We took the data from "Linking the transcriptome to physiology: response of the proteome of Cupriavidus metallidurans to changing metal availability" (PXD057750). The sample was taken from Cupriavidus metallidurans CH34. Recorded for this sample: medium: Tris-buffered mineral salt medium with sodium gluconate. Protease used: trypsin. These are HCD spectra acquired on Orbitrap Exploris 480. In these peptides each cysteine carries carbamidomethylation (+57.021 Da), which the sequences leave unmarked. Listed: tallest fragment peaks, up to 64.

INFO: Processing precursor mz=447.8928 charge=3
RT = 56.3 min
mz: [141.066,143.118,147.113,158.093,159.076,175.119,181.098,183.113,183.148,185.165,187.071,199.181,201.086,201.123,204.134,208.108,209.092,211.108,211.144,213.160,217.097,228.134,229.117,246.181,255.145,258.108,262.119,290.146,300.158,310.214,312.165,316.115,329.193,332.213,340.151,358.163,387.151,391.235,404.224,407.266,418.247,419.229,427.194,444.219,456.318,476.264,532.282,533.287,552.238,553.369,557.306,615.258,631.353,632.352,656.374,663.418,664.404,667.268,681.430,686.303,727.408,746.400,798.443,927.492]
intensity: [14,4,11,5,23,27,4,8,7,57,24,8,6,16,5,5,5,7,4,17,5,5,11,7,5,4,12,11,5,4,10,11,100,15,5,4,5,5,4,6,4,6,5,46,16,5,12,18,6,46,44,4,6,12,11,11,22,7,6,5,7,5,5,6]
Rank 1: GEEVEAAVIDGPR 0.99
Mods: none | Molecular formula: C56H92N16O22 | Error: -0.5 ppm | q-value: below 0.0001 | Protein match: Ornithine carbamoyltransferase (argF, Q1LJA1) | Position in protein: 269-281 | Protein's organism: Cupriavidus metallidurans | Residues the ladder does not order: G1-E2, G11-P12
Peaks accounted for: 329.193 = y3 | 185.165 = internal VI-28 | 444.219 = y4 | 557.306 = y5 | 175.119 = y1 | 187.071 = b2 | 159.076 = a2 | 213.160 = internal VI | 201.123 = internal EV-28 | 229.117 = internal EV | 316.115 = b3 | 656.374 = y6 | 312.165 = y3-17 | 727.408 = y7 | 211.108 = internal EV-18 | 201.086 = internal EA | 927.492 = y9 | 255.145 = y2-17 | 686.303 = b7 | 798.443 = y8 | 340.151 = internal EEV-18 | 158.093 = y1-17 | 300.158 = internal VEA | 427.194 = y4-17 | 615.258 = b6 | 358.163 = internal EEV